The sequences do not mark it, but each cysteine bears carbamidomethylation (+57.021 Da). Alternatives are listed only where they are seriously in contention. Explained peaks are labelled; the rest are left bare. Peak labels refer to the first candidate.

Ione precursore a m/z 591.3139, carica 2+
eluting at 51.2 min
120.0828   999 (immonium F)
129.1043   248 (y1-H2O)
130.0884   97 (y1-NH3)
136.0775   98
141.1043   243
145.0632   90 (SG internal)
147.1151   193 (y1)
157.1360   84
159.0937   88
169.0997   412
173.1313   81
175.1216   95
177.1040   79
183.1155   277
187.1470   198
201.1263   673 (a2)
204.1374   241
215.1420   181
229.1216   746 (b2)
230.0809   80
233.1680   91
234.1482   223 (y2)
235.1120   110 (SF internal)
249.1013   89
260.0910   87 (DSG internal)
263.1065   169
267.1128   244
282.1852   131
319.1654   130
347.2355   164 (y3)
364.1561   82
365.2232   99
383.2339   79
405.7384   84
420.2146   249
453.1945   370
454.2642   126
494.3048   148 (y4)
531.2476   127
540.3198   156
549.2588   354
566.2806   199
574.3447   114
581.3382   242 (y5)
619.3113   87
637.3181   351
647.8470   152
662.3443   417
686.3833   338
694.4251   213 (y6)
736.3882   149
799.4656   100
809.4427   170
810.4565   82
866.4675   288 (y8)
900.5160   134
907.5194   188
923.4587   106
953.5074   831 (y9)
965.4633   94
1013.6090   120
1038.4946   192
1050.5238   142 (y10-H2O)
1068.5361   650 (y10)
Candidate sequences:
1. IDSGDLSFLSK	99%
Modified residues: none
Monoisotopic mass: 1180.5976 Da
Intensity explained: 44%
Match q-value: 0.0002
Neutral mass: 1180.613 Da

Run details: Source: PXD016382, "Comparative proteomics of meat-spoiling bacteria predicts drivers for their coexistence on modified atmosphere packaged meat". Sample details: material: bacterial cells; medium: meat simulation medium; time: exponential growth phase. Protease for the digest: trypsin. For these measurements the instrument was Q Exactive HF-X and fragmentation was done by HCD.